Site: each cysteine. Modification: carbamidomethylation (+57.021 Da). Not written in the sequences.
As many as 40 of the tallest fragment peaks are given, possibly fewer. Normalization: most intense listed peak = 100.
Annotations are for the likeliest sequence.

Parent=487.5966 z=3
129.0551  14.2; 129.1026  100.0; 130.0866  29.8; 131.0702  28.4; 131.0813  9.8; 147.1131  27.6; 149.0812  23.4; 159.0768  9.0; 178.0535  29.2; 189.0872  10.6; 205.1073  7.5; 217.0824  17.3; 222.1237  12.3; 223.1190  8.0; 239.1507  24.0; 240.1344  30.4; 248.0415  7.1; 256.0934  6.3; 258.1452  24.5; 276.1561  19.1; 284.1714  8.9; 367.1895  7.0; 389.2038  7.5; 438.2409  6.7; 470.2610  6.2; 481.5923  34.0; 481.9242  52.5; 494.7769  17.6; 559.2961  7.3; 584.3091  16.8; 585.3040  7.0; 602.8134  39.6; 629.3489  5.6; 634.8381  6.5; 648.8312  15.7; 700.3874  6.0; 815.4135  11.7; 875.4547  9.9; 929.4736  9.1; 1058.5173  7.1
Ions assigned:
m/z 147.1131: y1 +K
m/z 276.1561: y2 +E
m/z 875.4547: y7
m/z 494.7769: y8++ +L
m/z 559.2961: y9++ +E
m/z 602.8134: y10++ +S
m/z 129.1026: y1-H2O
m/z 130.0866: y1-NH3
m/z 258.1452: y2-H2O
m/z 239.1507: b2-H2O
m/z 240.1344: b2-NH3
m/z 584.3091: b10-H2O++
m/z 648.8312: b11-H2O++
m/z 481.5923: precursor-H2O+++
m/z 481.9242: precursor-NH3+++
m/z 189.0872: int. SE-CO
m/z 217.0824: int. SE
Call: QKSELNSRLEEK (0.99)
PTMs: none
Backbone bonds with an ion: 6 of 11
Protein's organism: Mus musculus
Stretches of unproven order: Q1-K2, N6-E10

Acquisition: The sample was obtained from Mus musculus. Recorded for this sample: material: testis lysate; treatment: immunoprecipitation with anti-SMG7. The peptides result from digestion with trypsin. Tandem mass spectra were obtained on LTQ Orbitrap Elite by means of HCD fragmentation.